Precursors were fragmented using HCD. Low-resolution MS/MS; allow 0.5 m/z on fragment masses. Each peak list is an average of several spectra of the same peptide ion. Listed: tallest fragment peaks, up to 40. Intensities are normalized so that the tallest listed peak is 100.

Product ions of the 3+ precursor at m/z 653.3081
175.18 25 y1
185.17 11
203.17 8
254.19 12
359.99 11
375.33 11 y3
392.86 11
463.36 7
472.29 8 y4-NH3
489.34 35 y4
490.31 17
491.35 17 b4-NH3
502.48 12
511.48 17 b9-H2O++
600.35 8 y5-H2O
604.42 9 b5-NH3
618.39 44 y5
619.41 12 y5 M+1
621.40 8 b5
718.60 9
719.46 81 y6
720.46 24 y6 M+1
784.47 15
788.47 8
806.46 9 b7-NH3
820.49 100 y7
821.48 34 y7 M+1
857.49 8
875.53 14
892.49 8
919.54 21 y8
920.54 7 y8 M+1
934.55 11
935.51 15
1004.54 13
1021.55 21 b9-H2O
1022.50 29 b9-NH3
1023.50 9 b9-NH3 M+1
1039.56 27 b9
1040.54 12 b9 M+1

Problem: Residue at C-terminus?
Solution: It is arginine (R).

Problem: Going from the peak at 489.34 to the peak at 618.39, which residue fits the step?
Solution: The gap comes to 129.05. The residue that fits is glutamate (E), residue mass 129.04.

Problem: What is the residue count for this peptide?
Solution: 17 amino acid residues.

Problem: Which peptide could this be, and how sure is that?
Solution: QELHLDSSEVTTENAER
Conf.: 99%

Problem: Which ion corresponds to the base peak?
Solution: m/z 820.49 = y7; the last 7 residues (TTENAER), charge 1+.